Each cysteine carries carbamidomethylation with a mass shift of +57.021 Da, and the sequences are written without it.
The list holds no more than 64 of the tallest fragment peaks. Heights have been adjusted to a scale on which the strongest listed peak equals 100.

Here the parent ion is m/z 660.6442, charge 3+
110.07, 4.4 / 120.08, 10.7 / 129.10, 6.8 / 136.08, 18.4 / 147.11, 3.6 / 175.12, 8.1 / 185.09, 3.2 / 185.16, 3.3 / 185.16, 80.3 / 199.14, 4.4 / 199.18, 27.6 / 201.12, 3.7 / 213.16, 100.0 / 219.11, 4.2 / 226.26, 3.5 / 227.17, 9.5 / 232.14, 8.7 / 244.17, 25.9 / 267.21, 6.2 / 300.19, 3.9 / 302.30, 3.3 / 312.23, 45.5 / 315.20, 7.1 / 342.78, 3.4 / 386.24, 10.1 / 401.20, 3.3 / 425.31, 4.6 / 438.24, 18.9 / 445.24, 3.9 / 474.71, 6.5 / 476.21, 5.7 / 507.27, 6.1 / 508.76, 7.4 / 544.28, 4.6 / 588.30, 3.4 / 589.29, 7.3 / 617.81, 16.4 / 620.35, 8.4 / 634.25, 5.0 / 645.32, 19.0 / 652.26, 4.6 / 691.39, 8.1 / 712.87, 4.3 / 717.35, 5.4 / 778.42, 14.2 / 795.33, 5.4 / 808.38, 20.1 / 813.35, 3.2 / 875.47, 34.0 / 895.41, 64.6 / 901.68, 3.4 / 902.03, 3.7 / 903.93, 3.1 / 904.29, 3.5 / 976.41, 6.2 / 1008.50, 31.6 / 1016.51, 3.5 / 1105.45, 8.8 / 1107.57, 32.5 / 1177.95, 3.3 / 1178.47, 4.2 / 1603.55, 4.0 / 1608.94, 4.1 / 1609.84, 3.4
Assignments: 875.47: y8, 438.24: y8²⁺, 136.08: immonium Y, 778.42: y7, 120.08: immonium F, 1105.45: b10, 620.35: y5, 691.39: y6, 175.12: y1, 976.41: b9, 507.27: y4, 795.33: b8-H2O, 110.07: immonium H, 813.35: b8
Candidates: {"TQNGHSSTYEPSALNFAR": "90%"}
Modified residues: none
Elemental formula: C84H126N26O30
Calculated mass: 1978.9133 Da
Matched intensity: 19%
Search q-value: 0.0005
Protein: Nuclear pore protein (A0A0F7SFQ0)
Position in protein: 607-624
Neutral mass: 1978.911 Da

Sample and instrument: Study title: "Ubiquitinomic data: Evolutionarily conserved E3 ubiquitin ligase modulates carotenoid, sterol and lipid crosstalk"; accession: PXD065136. Organism: Phaffia rhodozyma. Sample conditions: strain: CBS 6938; material: cells; time: 12 h culture; extract: K-ε-GG ubiquitin remnant peptide enrichment. Proteolysis: trypsin. Setup: Q Exactive HF-X, HCD.